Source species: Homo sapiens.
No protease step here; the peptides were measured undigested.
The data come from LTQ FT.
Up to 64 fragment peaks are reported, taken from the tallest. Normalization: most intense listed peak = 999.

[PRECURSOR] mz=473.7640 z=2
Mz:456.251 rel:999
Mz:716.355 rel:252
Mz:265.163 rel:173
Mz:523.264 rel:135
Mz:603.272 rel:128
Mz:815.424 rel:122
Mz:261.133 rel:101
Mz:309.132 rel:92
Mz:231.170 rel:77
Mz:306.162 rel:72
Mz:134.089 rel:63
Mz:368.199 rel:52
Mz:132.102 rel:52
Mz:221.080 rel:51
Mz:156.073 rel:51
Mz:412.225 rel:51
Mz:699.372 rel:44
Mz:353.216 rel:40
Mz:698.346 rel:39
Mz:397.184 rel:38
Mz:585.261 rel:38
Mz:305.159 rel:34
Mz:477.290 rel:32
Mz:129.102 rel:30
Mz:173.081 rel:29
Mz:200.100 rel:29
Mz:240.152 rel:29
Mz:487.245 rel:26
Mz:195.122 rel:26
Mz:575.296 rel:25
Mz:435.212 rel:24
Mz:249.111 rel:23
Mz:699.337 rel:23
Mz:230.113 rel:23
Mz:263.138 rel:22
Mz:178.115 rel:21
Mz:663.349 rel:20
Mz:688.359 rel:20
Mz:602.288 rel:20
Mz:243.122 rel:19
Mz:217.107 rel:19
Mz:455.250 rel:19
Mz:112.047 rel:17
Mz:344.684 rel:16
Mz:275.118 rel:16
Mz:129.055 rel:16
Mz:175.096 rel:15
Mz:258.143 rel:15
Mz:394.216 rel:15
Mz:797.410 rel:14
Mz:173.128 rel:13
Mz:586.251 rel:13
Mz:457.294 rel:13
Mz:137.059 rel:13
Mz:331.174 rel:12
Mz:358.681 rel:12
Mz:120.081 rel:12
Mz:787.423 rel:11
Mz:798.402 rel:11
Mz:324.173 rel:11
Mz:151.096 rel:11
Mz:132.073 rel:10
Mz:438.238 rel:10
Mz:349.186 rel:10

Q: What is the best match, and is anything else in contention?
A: {"KESGNSIVL": "98%"}

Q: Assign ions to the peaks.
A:
132.102 y1+
231.170 y2+
258.143 b2+
603.272 b6+
716.355 b7+
358.681 b7++
815.424 b8+
585.261 b6-H2O+
586.251 b6-NH3+
698.346 b7-H2O+
797.410 b8-H2O+
798.402 b8-NH3+
688.359 a7+

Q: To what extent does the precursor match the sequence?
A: Calculated m/z 473.7638 implies an error of +0.4 ppm.

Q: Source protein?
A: E3 ubiquitin-protein ligase MYLIP (MYLIP, Q8WY64), residues 243 to 251.

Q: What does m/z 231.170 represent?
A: m/z 231.170 is identified as y2+, representing the last 2 residues (VL), charge 1+.

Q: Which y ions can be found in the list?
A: y1 and y2.